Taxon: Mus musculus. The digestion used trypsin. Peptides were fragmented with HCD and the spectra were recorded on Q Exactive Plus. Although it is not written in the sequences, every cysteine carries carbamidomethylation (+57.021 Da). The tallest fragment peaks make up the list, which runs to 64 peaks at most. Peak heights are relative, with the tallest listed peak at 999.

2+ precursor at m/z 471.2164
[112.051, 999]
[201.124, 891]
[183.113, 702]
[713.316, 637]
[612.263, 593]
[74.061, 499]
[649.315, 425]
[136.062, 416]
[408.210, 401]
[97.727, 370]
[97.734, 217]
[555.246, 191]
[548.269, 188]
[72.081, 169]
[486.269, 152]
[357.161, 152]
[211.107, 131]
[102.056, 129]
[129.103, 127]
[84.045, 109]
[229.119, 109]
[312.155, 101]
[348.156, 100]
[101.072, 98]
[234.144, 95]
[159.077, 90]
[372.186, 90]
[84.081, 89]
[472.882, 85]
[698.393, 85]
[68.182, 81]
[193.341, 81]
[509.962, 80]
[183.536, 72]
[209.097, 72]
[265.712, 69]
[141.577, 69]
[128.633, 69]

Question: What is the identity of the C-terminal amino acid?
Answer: The residue is lysine (K).

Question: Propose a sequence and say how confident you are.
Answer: EVTGM[Oxidation]SSSK
Reliability: 99%

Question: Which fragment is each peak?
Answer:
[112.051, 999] ?
[201.124, 891] a2
[183.113, 702] ?
[713.316, 637] y7
[612.263, 593] y6
[74.061, 499] immonium T
[649.315, 425] y7-CH4SO
[136.062, 416] ?
[408.210, 401] y4
[97.727, 370] ?
[97.734, 217] ?
[555.246, 191] y5
[548.269, 188] y6-CH4SO
[72.081, 169] immonium V
[486.269, 152] ?
[357.161, 152] y7^2
[211.107, 131] b2-H2O
[102.056, 129] a1
[129.103, 127] y1-H2O
[84.045, 109] immonium E-H2O
[229.119, 109] b2
[312.155, 101] b3-H2O
[348.156, 100] y7-H2O^2
[101.072, 98] ?
[234.144, 95] y2
[159.077, 90] TG internal
[372.186, 90] ?
[84.081, 89] immonium K-NH3
[472.882, 85] ?
[698.393, 85] ?
[68.182, 81] ?
[193.341, 81] ?
[509.962, 80] ?
[183.536, 72] ?
[209.097, 72] ?
[265.712, 69] ?
[141.577, 69] ?
[128.633, 69] ?

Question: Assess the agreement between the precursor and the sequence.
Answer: Theoretical m/z = 471.2159, thus error = +1.2 ppm.

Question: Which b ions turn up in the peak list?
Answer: b2.

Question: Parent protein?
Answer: Translation initiation factor eIF2B subunit delta (Eif2b4, Q61749), residues 284 to 292.

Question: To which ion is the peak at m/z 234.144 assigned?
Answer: Peak at m/z 234.144, assigned y2: the last 2 residues (SK), charge 1+.